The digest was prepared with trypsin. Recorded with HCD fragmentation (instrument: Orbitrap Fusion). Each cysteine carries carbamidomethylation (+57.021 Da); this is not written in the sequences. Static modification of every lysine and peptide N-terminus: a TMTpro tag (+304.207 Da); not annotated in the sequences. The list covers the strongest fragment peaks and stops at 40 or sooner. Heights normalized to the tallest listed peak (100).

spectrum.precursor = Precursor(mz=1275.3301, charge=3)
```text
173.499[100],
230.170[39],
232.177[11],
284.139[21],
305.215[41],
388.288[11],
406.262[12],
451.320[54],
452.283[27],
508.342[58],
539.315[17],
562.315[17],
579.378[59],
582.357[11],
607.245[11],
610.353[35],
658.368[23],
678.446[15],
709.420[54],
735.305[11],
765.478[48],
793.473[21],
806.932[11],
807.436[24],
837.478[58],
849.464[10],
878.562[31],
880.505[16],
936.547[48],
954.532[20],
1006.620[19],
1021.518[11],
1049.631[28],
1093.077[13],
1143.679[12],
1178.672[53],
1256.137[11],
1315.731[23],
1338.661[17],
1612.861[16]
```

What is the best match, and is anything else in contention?
FSAVQVLEHPWVNDDGLPENEHQLSVAGK
Est. probability: 99%

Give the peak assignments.
579.378 y3
837.478 b5
508.342 y2
451.320 y1
709.420 b4
1178.672 b8
765.478 y5
936.547 b6
305.215 tag ion
610.353 b3
878.562 y6
1049.631 b7
452.283 b1
658.368 b9++
1315.731 b9
284.139 internal PW
1006.620 y7
539.315 b2
1612.861 y12
678.446 y4
1143.679 y8
806.932 y12++
1021.518 b15++
735.305 internal PENEHQ
582.357 a3
607.245 internal PENEH
849.464 b12++